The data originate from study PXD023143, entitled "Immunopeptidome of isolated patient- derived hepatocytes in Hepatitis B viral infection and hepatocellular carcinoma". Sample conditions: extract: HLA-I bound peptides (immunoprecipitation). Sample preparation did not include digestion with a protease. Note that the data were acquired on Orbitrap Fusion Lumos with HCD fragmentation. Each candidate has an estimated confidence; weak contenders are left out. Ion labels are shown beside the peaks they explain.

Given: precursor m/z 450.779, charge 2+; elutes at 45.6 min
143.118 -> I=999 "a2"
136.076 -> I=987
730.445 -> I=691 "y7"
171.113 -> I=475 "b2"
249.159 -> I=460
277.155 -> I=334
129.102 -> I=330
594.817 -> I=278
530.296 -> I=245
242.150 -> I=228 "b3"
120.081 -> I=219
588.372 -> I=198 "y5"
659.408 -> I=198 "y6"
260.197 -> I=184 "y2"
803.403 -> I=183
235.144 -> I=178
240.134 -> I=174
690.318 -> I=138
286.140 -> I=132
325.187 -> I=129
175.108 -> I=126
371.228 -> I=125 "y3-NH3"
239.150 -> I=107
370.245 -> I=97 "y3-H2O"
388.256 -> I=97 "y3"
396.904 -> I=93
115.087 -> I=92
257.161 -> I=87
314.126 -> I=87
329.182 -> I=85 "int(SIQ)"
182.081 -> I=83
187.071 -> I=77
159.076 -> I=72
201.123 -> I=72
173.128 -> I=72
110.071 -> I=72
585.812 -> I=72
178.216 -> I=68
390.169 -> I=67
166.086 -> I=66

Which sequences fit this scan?
AVAASIQKI
Certainty: high, 99%

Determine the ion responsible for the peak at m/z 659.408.
At m/z 659.408 the ion is y6, which denotes the last 6 residues (ASIQKI), charge 1+.

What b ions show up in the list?
b2 and b3.